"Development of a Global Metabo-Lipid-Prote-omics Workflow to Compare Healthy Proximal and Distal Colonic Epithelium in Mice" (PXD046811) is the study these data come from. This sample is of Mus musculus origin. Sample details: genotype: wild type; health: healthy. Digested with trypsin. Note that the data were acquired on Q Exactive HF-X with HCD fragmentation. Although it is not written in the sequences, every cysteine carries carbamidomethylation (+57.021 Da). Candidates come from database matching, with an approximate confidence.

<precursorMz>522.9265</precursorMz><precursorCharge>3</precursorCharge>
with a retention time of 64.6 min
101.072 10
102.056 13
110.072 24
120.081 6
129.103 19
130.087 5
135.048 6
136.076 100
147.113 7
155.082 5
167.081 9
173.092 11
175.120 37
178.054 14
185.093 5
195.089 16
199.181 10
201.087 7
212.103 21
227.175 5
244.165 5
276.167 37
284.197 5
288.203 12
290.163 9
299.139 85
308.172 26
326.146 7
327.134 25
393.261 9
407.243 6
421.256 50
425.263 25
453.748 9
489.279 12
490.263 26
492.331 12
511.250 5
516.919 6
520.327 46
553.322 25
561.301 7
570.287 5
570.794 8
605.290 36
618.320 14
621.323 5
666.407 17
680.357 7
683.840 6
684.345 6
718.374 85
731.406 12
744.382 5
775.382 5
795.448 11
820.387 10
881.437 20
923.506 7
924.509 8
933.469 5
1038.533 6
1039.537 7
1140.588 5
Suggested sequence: AENMYAQIKDEVR (prob. 90%)
Elemental formula: C66H107N19O23S
Intensity explained: 20%
Precursor neutral mass: 1565.758 Da
Order not shown by the fragments: A1-E2, N3-M4, Y5-V12
Peak labels:
136.08 → imm. Y
175.12 → y1
618.32 → y10-NH3 2+
102.06 → imm. E
173.09 → a2
101.07 → imm. Q
561.30 → y9 2+
201.09 → b2
516.92 → precursor-H2O 3+
684.35 → y11 2+ M+1
683.84 → y11 2+
Likely co-fragmented peptide: HGLLVPNNTTDQELQHIR (4+), giving b2 195.09, y2 288.20, b3 308.17, b4 421.26, y3 425.26, b5 520.33, y4 553.32, y5 666.41, y6 795.45, y7 923.51, y8 1038.53